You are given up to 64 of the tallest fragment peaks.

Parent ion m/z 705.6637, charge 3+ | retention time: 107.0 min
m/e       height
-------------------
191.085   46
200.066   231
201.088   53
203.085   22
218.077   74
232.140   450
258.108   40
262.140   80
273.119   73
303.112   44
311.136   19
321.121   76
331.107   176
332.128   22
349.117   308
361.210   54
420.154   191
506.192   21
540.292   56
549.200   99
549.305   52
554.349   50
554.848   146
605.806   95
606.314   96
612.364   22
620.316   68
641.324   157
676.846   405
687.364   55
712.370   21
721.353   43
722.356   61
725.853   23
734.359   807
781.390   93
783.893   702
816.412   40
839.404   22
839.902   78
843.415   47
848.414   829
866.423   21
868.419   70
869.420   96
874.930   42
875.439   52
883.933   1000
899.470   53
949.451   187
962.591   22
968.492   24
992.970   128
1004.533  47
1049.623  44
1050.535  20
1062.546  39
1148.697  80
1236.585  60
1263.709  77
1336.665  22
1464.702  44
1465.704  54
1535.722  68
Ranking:
1. [Carbamyl]-SSMAEVDAAMAARPHSIDGR (99%)
Calculated mass: 2113.9633 Da
Explained intensity: 79%
Species: Homo sapiens
Order not fixed by the main ion series: A11-R13, P14-D18, G19-R20
Identified fragments: 200.066 [b2-H2O], 201.088 [internal AE], 203.085 [internal MA], 218.077 [b2], 232.140 [y2], 258.108 [internal DAA], 321.121 [a3], 331.107 [b3-H2O], 332.128 [internal MAE], 349.117 [b3], 420.154 [b4], 540.292 [y10²⁺], 549.200 [b5], 605.806 [y11²⁺], 606.314 [y11²⁺ isotope], 641.324 [y12²⁺], 676.846 [y13²⁺], 734.359 [y14²⁺], 781.390 [y7], 783.893 [y15²⁺], 839.404 [y16-H2O²⁺], 839.902 [y16-NH3²⁺], 848.414 [y16²⁺], 874.930 [y17-H2O²⁺], 875.439 [y17-H2O²⁺ isotope], 883.933 [y17²⁺], 949.451 [y18²⁺], 992.970 [y19²⁺], 1062.546 [y10-NH3]

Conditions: The specimen is from Homo sapiens. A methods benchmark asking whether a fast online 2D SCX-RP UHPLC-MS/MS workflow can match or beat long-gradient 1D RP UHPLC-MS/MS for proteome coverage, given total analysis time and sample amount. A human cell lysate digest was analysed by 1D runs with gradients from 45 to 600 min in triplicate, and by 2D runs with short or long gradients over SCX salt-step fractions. Recorded for this sample: material: cell lysate tryptic digest; method: 1D RP UHPLC-MS/MS, 240 min gradient. The method of fragmentation was HCD.